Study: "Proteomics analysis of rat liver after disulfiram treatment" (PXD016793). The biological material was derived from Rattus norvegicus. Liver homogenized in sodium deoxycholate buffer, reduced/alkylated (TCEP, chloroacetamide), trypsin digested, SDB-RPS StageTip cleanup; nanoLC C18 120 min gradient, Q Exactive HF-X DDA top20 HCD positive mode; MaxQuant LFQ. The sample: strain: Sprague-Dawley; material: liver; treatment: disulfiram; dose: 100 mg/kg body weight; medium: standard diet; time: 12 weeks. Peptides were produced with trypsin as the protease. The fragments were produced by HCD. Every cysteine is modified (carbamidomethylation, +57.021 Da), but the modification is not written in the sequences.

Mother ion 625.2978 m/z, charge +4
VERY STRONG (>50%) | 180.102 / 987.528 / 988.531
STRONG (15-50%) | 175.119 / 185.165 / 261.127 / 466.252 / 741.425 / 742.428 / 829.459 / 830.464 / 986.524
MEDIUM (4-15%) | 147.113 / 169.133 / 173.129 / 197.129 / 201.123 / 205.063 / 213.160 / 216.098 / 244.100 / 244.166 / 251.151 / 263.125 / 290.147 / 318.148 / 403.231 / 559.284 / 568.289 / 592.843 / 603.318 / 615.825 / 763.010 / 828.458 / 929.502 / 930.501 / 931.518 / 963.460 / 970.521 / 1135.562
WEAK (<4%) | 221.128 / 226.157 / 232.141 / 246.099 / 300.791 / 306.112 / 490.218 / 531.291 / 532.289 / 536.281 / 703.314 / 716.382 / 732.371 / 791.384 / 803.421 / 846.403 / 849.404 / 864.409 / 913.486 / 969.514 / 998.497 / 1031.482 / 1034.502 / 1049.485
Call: VLLDGPHDTLNCEACSLHPHGR
How sure: high
Lower-ranked matches: none close
Molecular formula: C104H164N34O34S2
Calculated mass: 2497.1591 Da
Mass error: +1.2 ppm
Share of listed intensity explained: 16%
Cleavages seen: 10 of 21
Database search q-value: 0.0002
Precursor neutral mass: 2497.162 Da
Order not fixed by the main ion series: V1-L2, L3-L10, N11-E13, P19-H20
Peak labels: 175.12 = y1 | 185.17 = a2 | 213.16 = b2 | 232.14 = y2 | 466.25 = y4 | 531.29 = b10 2+ | 603.32 = y5 | 716.38 = y6 | 803.42 = y7 | 963.46 = y8 | 1034.50 = y9
Likely co-fragmented peptide: IM(ox)GTSPLQIDR, charge 2, m/z 623.83; its peaks: 261.13 = b2 | 290.15 = y2 | 318.15 = b3 | 403.23 = y3 | 741.43 = y6 | 828.46 = y7 | 929.50 = y8 | 986.52 = y9